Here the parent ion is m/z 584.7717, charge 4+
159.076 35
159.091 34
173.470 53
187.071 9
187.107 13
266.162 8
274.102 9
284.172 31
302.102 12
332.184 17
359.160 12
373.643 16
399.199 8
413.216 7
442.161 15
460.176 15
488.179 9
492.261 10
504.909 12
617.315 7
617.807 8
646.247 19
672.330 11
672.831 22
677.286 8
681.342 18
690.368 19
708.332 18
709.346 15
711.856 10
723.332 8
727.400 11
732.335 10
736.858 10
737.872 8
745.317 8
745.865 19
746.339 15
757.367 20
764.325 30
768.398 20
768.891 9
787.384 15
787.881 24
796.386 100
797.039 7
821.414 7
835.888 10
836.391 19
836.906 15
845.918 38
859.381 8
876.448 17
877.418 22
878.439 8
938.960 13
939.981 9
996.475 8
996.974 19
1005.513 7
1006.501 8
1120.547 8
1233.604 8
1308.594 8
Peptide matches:
1) SADADWVTEQLDKISYDDHK (very high, 99%)
Modifications: none
Theoretical neutral mass: 2335.0604 Da
Share of listed intensity explained: 62%
Bond coverage: 16 of 19
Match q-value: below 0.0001
Stretches of unproven order: S1-A2, Y16-D17, H19-K20
Interpreted peaks: {"796.39": "y13++", "845.92": "y14++", "159.08": "b2+", "159.09": "imm(W)", "284.17": "y2+", "764.33": "y6+", "787.88": "y13-NH3++", "672.83": "y11-NH3++", "877.42": "y7+", "745.87": "y12++", "996.97": "y16++ iso1", "646.25": "b6+", "681.34": "y11++", "836.91": "y14-H2O++", "787.38": "y13-H2O++", "460.18": "b5+", "442.16": "b5-H2O+", "938.96": "y15++", "359.16": "int(TEQ)", "302.10": "int(DAD)", "672.33": "y11-H2O++", "736.86": "y12-H2O++", "187.07": "int(AD)", "274.10": "b3+", "488.18": "int(DADW)", "996.48": "y16++", "399.20": "y3+", "745.32": "b7+", "1120.55": "y9+", "266.16": "y2-H2O+", "1233.60": "y10+", "859.38": "y7-H2O+", "677.29": "y5+", "617.32": "y10++", "1005.51": "y8+"}

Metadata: Source organism: Sus scrofa. The digestion used trypsin. Spectra from Orbitrap Fusion.